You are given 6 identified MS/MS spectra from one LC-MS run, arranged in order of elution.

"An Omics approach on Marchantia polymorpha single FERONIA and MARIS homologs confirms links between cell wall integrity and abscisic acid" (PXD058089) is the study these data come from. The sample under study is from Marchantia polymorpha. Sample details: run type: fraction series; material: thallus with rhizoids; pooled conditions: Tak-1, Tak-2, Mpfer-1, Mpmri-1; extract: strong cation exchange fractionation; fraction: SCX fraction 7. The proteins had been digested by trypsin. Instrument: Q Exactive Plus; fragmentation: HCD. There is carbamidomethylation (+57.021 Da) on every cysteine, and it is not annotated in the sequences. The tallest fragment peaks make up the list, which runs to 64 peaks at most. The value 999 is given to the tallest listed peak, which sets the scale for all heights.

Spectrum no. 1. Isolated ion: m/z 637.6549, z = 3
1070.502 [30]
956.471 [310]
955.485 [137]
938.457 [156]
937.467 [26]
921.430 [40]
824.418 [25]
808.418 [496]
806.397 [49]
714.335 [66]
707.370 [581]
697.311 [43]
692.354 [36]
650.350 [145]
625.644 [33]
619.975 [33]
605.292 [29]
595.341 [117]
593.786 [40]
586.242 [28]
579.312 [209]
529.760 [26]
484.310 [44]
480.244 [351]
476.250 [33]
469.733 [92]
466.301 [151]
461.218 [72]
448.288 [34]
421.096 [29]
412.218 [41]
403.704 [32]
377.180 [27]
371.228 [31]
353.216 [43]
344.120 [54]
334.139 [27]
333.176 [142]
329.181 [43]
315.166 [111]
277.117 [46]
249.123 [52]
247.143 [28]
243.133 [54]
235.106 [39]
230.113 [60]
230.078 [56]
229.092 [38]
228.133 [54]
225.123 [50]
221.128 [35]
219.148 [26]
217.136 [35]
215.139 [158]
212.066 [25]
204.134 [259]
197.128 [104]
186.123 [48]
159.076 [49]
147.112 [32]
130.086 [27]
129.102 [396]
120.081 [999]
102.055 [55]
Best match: ELKLENNDFTGAVFEGK
P(correct): 99%
Theoretical neutral mass: 1909.9422 Da
Error: +0.4 ppm
Bond coverage: 12 of 16
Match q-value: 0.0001
Residues whose order the peaks leave open: E1-L2, E5-D8
Fragment assignments:
1070.502 [30] = n/a
956.471 [310] = b8
955.485 [137] = y9
938.457 [156] = b8-18
937.467 [26] = y9-18
921.430 [40] = n/a
824.418 [25] = b7-17
808.418 [496] = y8
806.397 [49] = n/a
714.335 [66] = n/a
707.370 [581] = y7
697.311 [43] = n/a
692.354 [36] = n/a
650.350 [145] = y6
625.644 [33] = n/a
619.975 [33] = n/a
605.292 [29] = n/a
595.341 [117] = b5-18
593.786 [40] = b10-18(2+)
586.242 [28] = n/a
579.312 [209] = y5
529.760 [26] = n/a
484.310 [44] = b4
480.244 [351] = y4
476.250 [33] = n/a
469.733 [92] = b8-18(2+)
466.301 [151] = b4-18
461.218 [72] = n/a
448.288 [34] = n/a
421.096 [29] = n/a
412.218 [41] = b7-18(2+)
403.704 [32] = n/a
377.180 [27] = internal FTGA
371.228 [31] = b3
353.216 [43] = b3-18
344.120 [54] = internal NND
334.139 [27] = internal FEG
333.176 [142] = y3
329.181 [43] = internal TGAV
315.166 [111] = y3-18
277.117 [46] = internal FE
249.123 [52] = internal FT
247.143 [28] = internal VF
243.133 [54] = b2
235.106 [39] = n/a
230.113 [60] = internal TGA
230.078 [56] = internal ND
229.092 [38] = internal NN
228.133 [54] = internal GAV
225.123 [50] = b2-18
221.128 [35] = internal FT-28
219.148 [26] = internal VF-28
217.136 [35] = n/a
215.139 [158] = a2
212.066 [25] = n/a
204.134 [259] = y2
197.128 [104] = n/a
186.123 [48] = y2-18
159.076 [49] = internal TG
147.112 [32] = y1
130.086 [27] = y1-17
129.102 [396] = y1-18
120.081 [999] = imm. F
102.055 [55] = a1

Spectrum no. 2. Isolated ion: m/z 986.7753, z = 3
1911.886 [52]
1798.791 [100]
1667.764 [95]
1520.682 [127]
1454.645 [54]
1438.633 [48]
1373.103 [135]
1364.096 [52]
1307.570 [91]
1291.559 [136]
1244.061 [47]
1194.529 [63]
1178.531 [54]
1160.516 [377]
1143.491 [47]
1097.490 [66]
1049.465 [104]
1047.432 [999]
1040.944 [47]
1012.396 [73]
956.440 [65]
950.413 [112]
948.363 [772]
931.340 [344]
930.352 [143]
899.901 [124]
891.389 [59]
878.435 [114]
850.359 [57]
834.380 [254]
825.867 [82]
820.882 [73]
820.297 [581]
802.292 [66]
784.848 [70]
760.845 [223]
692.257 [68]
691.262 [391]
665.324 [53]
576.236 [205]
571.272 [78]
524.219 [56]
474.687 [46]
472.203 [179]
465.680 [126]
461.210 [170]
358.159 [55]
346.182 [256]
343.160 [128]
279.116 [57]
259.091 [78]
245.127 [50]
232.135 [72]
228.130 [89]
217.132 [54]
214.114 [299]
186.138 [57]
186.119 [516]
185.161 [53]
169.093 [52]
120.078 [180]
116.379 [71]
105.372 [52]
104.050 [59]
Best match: NVEEVGLHPGTEEEFMIVQEDDDNGR
P(correct): 99%
Theoretical neutral mass: 2957.2985 Da
Error: +1.9 ppm
Bond coverage: 16 of 25
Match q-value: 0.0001
Residues whose order the peaks leave open: N1-V2, G6-H8, P9-E14, G25-R26
Fragment assignments:
1911.886 [52] = b17
1798.791 [100] = b16
1667.764 [95] = b15
1520.682 [127] = b14
1454.645 [54] = n/a
1438.633 [48] = y12
1373.103 [135] = y24(2+)
1364.096 [52] = b24(2+)
1307.570 [91] = n/a
1291.559 [136] = y11
1244.061 [47] = y22(2+)
1194.529 [63] = y21(2+)
1178.531 [54] = n/a
1160.516 [377] = y10
1143.491 [47] = y10-17
1097.490 [66] = n/a
1049.465 [104] = n/a
1047.432 [999] = y9
1040.944 [47] = y18(2+)
1012.396 [73] = n/a
956.440 [65] = b17(2+)
950.413 [112] = n/a
948.363 [772] = y8
931.340 [344] = y8-17
930.352 [143] = y8-18
899.901 [124] = b16(2+)
891.389 [59] = b16-17(2+)
878.435 [114] = b8
850.359 [57] = n/a
834.380 [254] = b15(2+)
825.867 [82] = b15-17(2+)
820.882 [73] = n/a
820.297 [581] = y7
802.292 [66] = y7-18
784.848 [70] = n/a
760.845 [223] = b14(2+)
692.257 [68] = n/a
691.262 [391] = y6
665.324 [53] = n/a
576.236 [205] = y5
571.272 [78] = b5
524.219 [56] = y9(2+)
474.687 [46] = y8(2+)
472.203 [179] = b4
465.680 [126] = y8-18(2+)
461.210 [170] = y4
358.159 [55] = internal VEE
346.182 [256] = y3
343.160 [128] = b3
279.116 [57] = internal FM
259.091 [78] = internal EE
245.127 [50] = n/a
232.135 [72] = n/a
228.130 [89] = n/a
217.132 [54] = n/a
214.114 [299] = n/a
186.138 [57] = n/a
186.119 [516] = n/a
185.161 [53] = n/a
169.093 [52] = n/a
120.078 [180] = n/a
116.379 [71] = n/a
105.372 [52] = n/a
104.050 [59] = imm. M

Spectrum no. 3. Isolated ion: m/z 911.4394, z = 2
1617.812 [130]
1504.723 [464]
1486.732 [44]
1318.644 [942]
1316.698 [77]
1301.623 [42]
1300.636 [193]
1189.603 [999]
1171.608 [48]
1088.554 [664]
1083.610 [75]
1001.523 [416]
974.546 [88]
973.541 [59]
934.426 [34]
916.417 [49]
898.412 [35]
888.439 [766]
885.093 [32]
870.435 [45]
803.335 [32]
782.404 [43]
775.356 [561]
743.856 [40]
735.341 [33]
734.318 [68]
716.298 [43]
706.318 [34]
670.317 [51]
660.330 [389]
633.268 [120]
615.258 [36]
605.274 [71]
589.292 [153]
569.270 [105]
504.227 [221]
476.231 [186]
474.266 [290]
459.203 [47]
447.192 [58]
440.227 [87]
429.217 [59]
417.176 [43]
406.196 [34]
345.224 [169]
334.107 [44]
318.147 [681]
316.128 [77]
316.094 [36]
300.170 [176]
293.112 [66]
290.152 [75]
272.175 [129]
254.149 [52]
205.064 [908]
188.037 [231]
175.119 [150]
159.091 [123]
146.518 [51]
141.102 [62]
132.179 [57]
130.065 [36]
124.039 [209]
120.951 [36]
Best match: GM[Oxidation]LWETSLLDADEGIR
P(correct): 99%
Theoretical neutral mass: 1820.8615 Da
Error: +1.5 ppm
Bond coverage: 13 of 15
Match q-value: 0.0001
Residues whose order the peaks leave open: G1-M2, G14-I15
Fragment assignments:
1617.812 [130] = y14
1504.723 [464] = y13
1486.732 [44] = n/a
1318.644 [942] = y12
1316.698 [77] = n/a
1301.623 [42] = y12-17
1300.636 [193] = y12-18
1189.603 [999] = y11
1171.608 [48] = n/a
1088.554 [664] = y10
1083.610 [75] = n/a
1001.523 [416] = y9
974.546 [88] = n/a
973.541 [59] = n/a
934.426 [34] = b8
916.417 [49] = b8-18
898.412 [35] = n/a
888.439 [766] = y8
885.093 [32] = n/a
870.435 [45] = y8-18
803.335 [32] = b7-18
782.404 [43] = n/a
775.356 [561] = y7
743.856 [40] = y13-18(2+)
735.341 [33] = n/a
734.318 [68] = b6
716.298 [43] = b6-18
706.318 [34] = a6
670.317 [51] = b6-64
660.330 [389] = y6
633.268 [120] = b5
615.258 [36] = b5-18
605.274 [71] = a5
589.292 [153] = y5
569.270 [105] = b5-64
504.227 [221] = b4
476.231 [186] = a4
474.266 [290] = y4
459.203 [47] = n/a
447.192 [58] = n/a
440.227 [87] = b4-64
429.217 [59] = n/a
417.176 [43] = internal WET
406.196 [34] = n/a
345.224 [169] = y3
334.107 [44] = n/a
318.147 [681] = b3
316.128 [77] = internal WE
316.094 [36] = n/a
300.170 [176] = internal LW
293.112 [66] = n/a
290.152 [75] = a3
272.175 [129] = internal LW-28
254.149 [52] = b3-64
205.064 [908] = b2
188.037 [231] = n/a
175.119 [150] = y1
159.091 [123] = imm. W
146.518 [51] = n/a
141.102 [62] = n/a
132.179 [57] = n/a
130.065 [36] = n/a
124.039 [209] = n/a
120.951 [36] = n/a

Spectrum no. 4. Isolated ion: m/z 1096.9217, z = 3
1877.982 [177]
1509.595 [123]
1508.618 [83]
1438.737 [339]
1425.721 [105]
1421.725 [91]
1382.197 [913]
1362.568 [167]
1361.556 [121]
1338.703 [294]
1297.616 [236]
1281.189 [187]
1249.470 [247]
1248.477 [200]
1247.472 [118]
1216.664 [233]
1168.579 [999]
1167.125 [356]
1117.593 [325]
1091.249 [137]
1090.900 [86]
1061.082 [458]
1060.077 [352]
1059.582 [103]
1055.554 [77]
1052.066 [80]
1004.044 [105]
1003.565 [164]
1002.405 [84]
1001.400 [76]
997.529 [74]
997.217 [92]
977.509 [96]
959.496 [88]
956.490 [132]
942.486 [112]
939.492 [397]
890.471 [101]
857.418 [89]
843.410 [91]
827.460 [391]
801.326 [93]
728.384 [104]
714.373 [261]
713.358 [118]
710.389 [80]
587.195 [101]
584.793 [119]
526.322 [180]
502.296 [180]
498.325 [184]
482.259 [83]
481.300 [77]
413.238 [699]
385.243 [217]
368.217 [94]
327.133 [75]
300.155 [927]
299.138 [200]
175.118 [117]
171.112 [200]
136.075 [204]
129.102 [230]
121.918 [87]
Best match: IGELLSDEVVDLKPILEKEPEDLPDEVVR
P(correct): 99%
Theoretical neutral mass: 3287.7388 Da
Error: +1.4 ppm
Bond coverage: 19 of 28
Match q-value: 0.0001
Species: Marchantia polymorpha
Residues whose order the peaks leave open: I1-G2, L12-K13, P14-E17, P20-E21, P24-D25, E26-V28
Fragment assignments:
1877.982 [177] = y16
1509.595 [123] = n/a
1508.618 [83] = n/a
1438.737 [339] = y25(2+)
1425.721 [105] = y12
1421.725 [91] = n/a
1382.197 [913] = y24(2+)
1362.568 [167] = n/a
1361.556 [121] = n/a
1338.703 [294] = y23(2+)
1297.616 [236] = y11
1281.189 [187] = y22(2+)
1249.470 [247] = n/a
1248.477 [200] = n/a
1247.472 [118] = n/a
1216.664 [233] = y21(2+)
1168.579 [999] = y10
1167.125 [356] = y20(2+)
1117.593 [325] = y19(2+)
1091.249 [137] = p-17(3+)
1090.900 [86] = p-18(3+)
1061.082 [458] = b19(2+)
1060.077 [352] = y18(2+)
1059.582 [103] = n/a
1055.554 [77] = b10
1052.066 [80] = b19-18(2+)
1004.044 [105] = n/a
1003.565 [164] = n/a
1002.405 [84] = n/a
1001.400 [76] = n/a
997.529 [74] = n/a
997.217 [92] = n/a
977.509 [96] = n/a
959.496 [88] = n/a
956.490 [132] = b9
942.486 [112] = y8
939.492 [397] = y16(2+)
890.471 [101] = n/a
857.418 [89] = b8
843.410 [91] = n/a
827.460 [391] = y7
801.326 [93] = n/a
728.384 [104] = b7
714.373 [261] = y6
713.358 [118] = y12(2+)
710.389 [80] = n/a
587.195 [101] = n/a
584.793 [119] = y10(2+)
526.322 [180] = b5
502.296 [180] = y4
498.325 [184] = a5
482.259 [83] = n/a
481.300 [77] = n/a
413.238 [699] = b4
385.243 [217] = a4
368.217 [94] = n/a
327.133 [75] = n/a
300.155 [927] = b3
299.138 [200] = n/a
175.118 [117] = y1
171.112 [200] = b2
136.075 [204] = n/a
129.102 [230] = n/a
121.918 [87] = n/a

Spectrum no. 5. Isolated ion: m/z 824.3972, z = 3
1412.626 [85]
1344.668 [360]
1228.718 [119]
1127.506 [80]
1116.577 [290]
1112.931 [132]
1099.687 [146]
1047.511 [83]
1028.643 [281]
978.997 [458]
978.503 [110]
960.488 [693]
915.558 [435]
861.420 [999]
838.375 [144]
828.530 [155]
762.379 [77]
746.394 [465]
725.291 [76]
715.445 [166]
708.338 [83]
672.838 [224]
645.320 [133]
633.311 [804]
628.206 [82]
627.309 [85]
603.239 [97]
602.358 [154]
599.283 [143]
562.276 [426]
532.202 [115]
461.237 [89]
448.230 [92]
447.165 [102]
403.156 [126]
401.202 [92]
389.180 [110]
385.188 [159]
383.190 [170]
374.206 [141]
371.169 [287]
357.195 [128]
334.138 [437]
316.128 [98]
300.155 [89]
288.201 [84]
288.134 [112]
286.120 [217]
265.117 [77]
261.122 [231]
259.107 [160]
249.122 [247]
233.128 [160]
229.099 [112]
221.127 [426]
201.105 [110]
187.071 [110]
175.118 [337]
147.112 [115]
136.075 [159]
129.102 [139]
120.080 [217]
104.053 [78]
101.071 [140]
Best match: EFGMPYISTTPMGVVDIANCIR
P(correct): 99%
Theoretical neutral mass: 2470.1695 Da
Error: +0.1 ppm
Bond coverage: 14 of 21
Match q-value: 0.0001
Species: Marchantia polymorpha
Residues whose order the peaks leave open: E1-G3, M4-Y6, S8-T10, P11-M12
Fragment assignments:
1412.626 [85] = b13
1344.668 [360] = y12
1228.718 [119] = n/a
1127.506 [80] = b10
1116.577 [290] = y10
1112.931 [132] = n/a
1099.687 [146] = n/a
1047.511 [83] = n/a
1028.643 [281] = n/a
978.997 [458] = n/a
978.503 [110] = n/a
960.488 [693] = y8
915.558 [435] = n/a
861.420 [999] = y7
838.375 [144] = b7
828.530 [155] = n/a
762.379 [77] = n/a
746.394 [465] = y6
725.291 [76] = b6
715.445 [166] = n/a
708.338 [83] = n/a
672.838 [224] = y12(2+)
645.320 [133] = n/a
633.311 [804] = y5
628.206 [82] = n/a
627.309 [85] = n/a
603.239 [97] = n/a
602.358 [154] = n/a
599.283 [143] = internal PMGVVD
562.276 [426] = y4
532.202 [115] = n/a
461.237 [89] = internal PYIS
448.230 [92] = y3
447.165 [102] = b4-18
403.156 [126] = n/a
401.202 [92] = n/a
389.180 [110] = n/a
385.188 [159] = internal PMGV
383.190 [170] = n/a
374.206 [141] = internal PYI
371.169 [287] = n/a
357.195 [128] = n/a
334.138 [437] = b3
316.128 [98] = b3-18
300.155 [89] = internal TTP
288.201 [84] = y2
288.134 [112] = internal MGV
286.120 [217] = internal GMP
265.117 [77] = n/a
261.122 [231] = internal PY
259.107 [160] = b2-18
249.122 [247] = a2
233.128 [160] = internal PY-28
229.099 [112] = internal MP
221.127 [426] = n/a
201.105 [110] = internal MP-28
187.071 [110] = n/a
175.118 [337] = y1
147.112 [115] = n/a
136.075 [159] = imm. Y
129.102 [139] = n/a
120.080 [217] = imm. F
104.053 [78] = imm. M
101.071 [140] = n/a
Likely interfering peptide: EYQEALSLLTNLVR, 2+, precursor 824.95. Ions: y5 602.358, y6 715.445, y7 828.530, y8 915.558, y9 1028.643, y11 1228.718

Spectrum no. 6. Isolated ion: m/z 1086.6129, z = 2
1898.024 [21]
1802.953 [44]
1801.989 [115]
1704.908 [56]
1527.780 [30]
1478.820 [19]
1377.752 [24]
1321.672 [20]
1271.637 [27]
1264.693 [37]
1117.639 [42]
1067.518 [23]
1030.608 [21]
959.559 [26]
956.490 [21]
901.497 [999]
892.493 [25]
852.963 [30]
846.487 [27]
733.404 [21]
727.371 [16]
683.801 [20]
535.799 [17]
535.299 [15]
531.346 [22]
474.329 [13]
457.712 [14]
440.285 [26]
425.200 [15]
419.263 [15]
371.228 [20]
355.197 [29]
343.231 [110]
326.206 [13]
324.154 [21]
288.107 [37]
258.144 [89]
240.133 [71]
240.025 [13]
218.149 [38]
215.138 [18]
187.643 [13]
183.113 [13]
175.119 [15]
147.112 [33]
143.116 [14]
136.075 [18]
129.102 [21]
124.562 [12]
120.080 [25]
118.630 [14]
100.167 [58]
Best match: LSGLPPETIFSALLSDSLIAK
P(correct): 99%
Theoretical neutral mass: 2171.2089 Da
Error: +1.1 ppm
Bond coverage: 13 of 20
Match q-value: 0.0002
Residues whose order the peaks leave open: L1-G3, P6-E7, T8-I9, S15-D16, S17-I19
Fragment assignments:
1898.024 [21] = y18-17
1802.953 [44] = n/a
1801.989 [115] = y17
1704.908 [56] = y16
1527.780 [30] = n/a
1478.820 [19] = y14
1377.752 [24] = n/a
1321.672 [20] = n/a
1271.637 [27] = n/a
1264.693 [37] = y12
1117.639 [42] = y11
1067.518 [23] = n/a
1030.608 [21] = y10
959.559 [26] = y9
956.490 [21] = n/a
901.497 [999] = y17(2+)
892.493 [25] = y17-18(2+)
852.963 [30] = y16(2+)
846.487 [27] = y8
733.404 [21] = y7
727.371 [16] = n/a
683.801 [20] = n/a
535.799 [17] = n/a
535.299 [15] = n/a
531.346 [22] = y5
474.329 [13] = n/a
457.712 [14] = n/a
440.285 [26] = n/a
425.200 [15] = internal PPET
419.263 [15] = n/a
371.228 [20] = b4
355.197 [29] = internal SGLP
343.231 [110] = a4
326.206 [13] = n/a
324.154 [21] = internal PPE
288.107 [37] = n/a
258.144 [89] = b3
240.133 [71] = b3-18
240.025 [13] = n/a
218.149 [38] = y2
215.138 [18] = internal TI
187.643 [13] = n/a
183.113 [13] = b2-18
175.119 [15] = n/a
147.112 [33] = y1
143.116 [14] = n/a
136.075 [18] = n/a
129.102 [21] = y1-18
124.562 [12] = n/a
120.080 [25] = imm. F
118.630 [14] = n/a
100.167 [58] = n/a